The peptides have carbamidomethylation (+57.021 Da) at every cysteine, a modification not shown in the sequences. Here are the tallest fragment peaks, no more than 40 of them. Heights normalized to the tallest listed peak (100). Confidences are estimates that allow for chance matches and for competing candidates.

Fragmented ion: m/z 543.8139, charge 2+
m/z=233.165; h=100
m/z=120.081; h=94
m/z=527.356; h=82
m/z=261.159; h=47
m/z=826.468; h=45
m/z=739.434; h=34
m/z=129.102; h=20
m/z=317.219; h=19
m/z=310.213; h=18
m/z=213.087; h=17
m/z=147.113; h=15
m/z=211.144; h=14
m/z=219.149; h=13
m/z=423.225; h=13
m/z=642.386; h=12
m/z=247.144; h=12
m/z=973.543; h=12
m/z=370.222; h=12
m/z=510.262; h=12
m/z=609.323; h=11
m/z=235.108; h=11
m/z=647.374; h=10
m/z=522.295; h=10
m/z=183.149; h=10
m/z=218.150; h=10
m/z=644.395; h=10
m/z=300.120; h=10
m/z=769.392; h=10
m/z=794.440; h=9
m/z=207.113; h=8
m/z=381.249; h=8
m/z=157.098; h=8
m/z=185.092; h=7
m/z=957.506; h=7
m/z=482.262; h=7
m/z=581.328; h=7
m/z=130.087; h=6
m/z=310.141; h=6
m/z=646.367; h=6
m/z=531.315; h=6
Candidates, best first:
* IFSPDPIVAK | 99%
Molecular formula: C52H83N11O14
Theoretical neutral mass: 1085.6121 Da
Matched intensity: 84%
Bond coverage: 8 of 9
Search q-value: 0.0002
Residues whose order the peaks leave open: P6-I7
Matched peaks: 147.11 = y1+, 218.15 = y2+, 317.22 = y3+, 527.36 = y5+, 642.39 = y6+, 739.43 = y7+, 370.22 = y7++, 826.47 = y8+, 973.54 = y9+, 261.16 = b2+, 129.10 = y1-H2O+, 130.09 = y1-NH3+, 233.17 = a2+, 157.10 = internal SP-CO, 183.15 = internal PI-CO, 185.09 = internal SP, 207.11 = internal FS-CO, 211.14 = internal PI, 213.09 = internal PD, 235.11 = internal FS, 300.12 = internal SPD, 310.14 = internal PDP, 310.21 = internal PIV, 381.25 = internal PIVA, 423.23 = internal PDPI, 522.30 = internal PDPIV, 120.08 = immonium F

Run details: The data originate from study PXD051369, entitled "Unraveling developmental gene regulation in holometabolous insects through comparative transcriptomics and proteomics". The origin of the sample is Bombyx mori. Sample conditions: material: whole animal; time: egg, freshly laid (white); stage: egg. The proteins were cleaved with trypsin. Data were collected with HCD fragmentation on Orbitrap Exploris 480.